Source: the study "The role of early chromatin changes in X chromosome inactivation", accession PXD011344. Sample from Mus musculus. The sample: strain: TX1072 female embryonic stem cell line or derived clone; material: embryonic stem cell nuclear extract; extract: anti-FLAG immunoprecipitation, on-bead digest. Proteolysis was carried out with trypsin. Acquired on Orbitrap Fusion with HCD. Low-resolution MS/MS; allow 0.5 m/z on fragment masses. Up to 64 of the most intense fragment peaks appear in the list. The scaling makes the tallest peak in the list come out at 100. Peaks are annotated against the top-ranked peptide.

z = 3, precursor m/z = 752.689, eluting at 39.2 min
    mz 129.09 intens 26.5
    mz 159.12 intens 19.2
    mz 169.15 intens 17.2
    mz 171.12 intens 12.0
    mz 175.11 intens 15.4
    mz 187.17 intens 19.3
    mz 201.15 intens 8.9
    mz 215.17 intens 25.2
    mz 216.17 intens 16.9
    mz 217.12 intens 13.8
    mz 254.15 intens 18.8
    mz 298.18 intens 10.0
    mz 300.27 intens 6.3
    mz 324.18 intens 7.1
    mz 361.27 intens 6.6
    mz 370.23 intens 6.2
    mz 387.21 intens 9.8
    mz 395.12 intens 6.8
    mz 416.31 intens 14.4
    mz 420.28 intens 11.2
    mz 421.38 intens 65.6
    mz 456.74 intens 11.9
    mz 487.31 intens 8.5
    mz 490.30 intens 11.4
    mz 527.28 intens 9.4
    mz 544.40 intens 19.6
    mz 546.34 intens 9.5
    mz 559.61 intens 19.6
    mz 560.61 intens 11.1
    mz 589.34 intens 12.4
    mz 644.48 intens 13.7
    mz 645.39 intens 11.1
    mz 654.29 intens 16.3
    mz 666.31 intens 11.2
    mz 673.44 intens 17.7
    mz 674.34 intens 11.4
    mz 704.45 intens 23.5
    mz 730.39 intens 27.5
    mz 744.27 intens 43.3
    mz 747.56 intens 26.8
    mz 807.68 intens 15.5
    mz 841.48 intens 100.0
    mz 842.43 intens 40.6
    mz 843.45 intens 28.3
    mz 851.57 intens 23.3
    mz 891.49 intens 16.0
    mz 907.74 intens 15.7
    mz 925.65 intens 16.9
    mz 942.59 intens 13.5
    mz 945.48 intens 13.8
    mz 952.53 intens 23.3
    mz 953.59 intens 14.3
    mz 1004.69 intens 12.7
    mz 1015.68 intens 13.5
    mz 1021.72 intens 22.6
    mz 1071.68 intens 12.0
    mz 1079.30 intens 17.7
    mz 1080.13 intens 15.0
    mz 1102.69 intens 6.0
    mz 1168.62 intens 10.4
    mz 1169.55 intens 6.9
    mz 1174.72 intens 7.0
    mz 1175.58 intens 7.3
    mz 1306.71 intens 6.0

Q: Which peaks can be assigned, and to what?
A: 361.27 (y3 +LTK) | 490.30 (y4 +E) | 589.34 (y5 +V) | 704.45 (y6 +D) | 851.57 (y7 +F) | 952.53 (y8 +T) | 1168.62 (y10 +SE) | 942.59 (y16++) | 1021.72 (y18++ +AS) | 1079.30 (y19++ +D) | 215.17 (b2 +VD) | 730.39 (b7) | 1175.58 (b11) | 187.17 (a2) | 953.59 (y8 13C) | 1169.55 (y10 13C)

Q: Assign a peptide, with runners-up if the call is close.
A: VDASTQKNDESETFDVELTK (confidence 99%)

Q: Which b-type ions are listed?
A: b2, b7 and b11.

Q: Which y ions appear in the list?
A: y3, y4, y5, y6, y7, y8, y10, y16, y18 and y19.

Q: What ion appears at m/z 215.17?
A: At m/z 215.17: b2, corresponding to the first 2 residues (VD), charge 1+.